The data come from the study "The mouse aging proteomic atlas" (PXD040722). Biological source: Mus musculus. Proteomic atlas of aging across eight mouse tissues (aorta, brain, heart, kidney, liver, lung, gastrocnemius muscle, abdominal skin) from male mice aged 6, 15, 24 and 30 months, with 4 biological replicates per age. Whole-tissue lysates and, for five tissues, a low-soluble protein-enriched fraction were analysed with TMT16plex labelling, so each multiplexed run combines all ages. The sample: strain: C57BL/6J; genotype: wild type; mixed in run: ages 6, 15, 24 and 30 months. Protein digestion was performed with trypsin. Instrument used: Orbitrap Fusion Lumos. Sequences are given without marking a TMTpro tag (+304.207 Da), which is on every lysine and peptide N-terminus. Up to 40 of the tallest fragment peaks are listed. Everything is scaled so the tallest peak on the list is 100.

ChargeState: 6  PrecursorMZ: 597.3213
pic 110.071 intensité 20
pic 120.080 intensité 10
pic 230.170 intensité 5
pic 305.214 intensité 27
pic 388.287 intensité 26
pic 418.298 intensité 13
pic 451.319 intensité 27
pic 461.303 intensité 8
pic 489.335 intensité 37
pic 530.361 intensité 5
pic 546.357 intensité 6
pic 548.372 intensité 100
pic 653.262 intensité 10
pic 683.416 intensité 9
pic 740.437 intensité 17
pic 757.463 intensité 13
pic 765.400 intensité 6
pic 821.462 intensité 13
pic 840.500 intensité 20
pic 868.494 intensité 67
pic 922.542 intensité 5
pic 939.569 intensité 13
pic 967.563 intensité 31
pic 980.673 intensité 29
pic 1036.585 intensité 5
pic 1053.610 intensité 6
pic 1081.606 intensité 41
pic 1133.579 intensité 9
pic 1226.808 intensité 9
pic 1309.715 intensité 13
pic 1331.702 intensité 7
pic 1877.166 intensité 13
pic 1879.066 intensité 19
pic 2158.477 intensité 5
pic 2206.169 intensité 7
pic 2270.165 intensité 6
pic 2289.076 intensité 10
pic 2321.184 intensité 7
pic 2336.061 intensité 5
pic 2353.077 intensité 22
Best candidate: LAHGGQVNLDM[Oxidation]EDHRDEDFVKPK - firm, 98%
Modified residues: oxidation on M11 | Protein: NSFL1 cofactor p47 (Nsfl1c, Q9CZ44) | Order not shown by the fragments: H3-G4, L9-D10, M11-D13, H14-D18, F19-V20
Peak identities: [(110.071, "immonium H"), (120.080, "immonium F"), (305.214, "tag ion"), (418.298, "b1"), (451.319, "y1"), (489.335, "b2"), (530.361, "y2-H2O"), (548.372, "y2"), (683.416, "b4"), (740.437, "b5"), (840.500, "a6"), (868.494, "b6"), (939.569, "a7"), (967.563, "b7"), (980.673, "y3"), (1053.610, "a8"), (1081.606, "b8"), (1226.808, "y5"), (1309.715, "b10"), (1879.066, "y10"), (2206.169, "y13-CH4SO"), (2270.165, "y13"), (2289.076, "b18-CH4SO"), (2321.184, "y14-CH4SO"), (2336.061, "b18-NH3"), (2353.077, "b18")]